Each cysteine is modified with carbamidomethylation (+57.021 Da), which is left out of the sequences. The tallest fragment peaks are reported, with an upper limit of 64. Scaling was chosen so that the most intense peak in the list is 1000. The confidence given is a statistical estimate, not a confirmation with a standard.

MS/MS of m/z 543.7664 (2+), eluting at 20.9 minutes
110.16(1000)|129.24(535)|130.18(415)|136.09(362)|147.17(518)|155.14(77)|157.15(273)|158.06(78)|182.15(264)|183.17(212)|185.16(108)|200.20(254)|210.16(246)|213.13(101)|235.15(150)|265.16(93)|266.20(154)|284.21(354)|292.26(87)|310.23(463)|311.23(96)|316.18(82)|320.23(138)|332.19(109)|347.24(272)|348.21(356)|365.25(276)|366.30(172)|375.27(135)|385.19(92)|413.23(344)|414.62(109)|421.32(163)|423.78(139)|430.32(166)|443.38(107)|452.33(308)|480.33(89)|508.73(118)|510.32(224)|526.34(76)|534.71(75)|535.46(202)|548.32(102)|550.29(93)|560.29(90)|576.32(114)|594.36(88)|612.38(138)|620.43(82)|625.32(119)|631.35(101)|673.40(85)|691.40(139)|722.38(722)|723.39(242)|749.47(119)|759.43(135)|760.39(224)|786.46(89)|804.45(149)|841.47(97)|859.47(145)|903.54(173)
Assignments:
ion	m/z
y1 +K	147.17
y2 +Y	310.23
y4 +AE	510.32
y5 +D	625.32
y6 +P	722.38
y7 +H	859.47
y7(2+)	430.32
b3 +QVH	365.25
y1-18	129.24
y2-18	292.26
y7-18	841.47
b2-18	210.16
b3-18	347.24
b3-17	348.21
b5-17	560.29
b6-17	631.35
b7-18	759.43
b7-17	760.39
a2	200.20
prec-18(2+)	534.71
immonium H	110.16
immonium Y	136.09
y6 13C	723.39
Sequences that fit:
#1 QVHPDAEYK 0.99
Molecular formula: C48H71N13O16
Calculated monoisotopic mass: 1085.5142 Da
Matched intensity: 52%
Bonds covered: 6 of 8
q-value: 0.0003
Taxon: Trypanosoma brucei
Neutral mass: 1085.518 Da
Order not shown by the fragments: Q1-V2, A6-E7

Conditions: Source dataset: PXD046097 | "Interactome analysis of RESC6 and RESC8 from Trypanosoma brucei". Organism of origin: Trypanosoma brucei. Conditions of this sample: strain: procyclic form 29-13; material: mitochondrial extract; extract: streptavidin pulldown of biotinylated proteins; genotype: RESC6-TurboID, RESC14 RNAi. Cleaved with trypsin. Acquisition details: instrument Orbitrap Fusion Lumos, fragmentation HCD. Fragment tolerance: 0.5 m/z.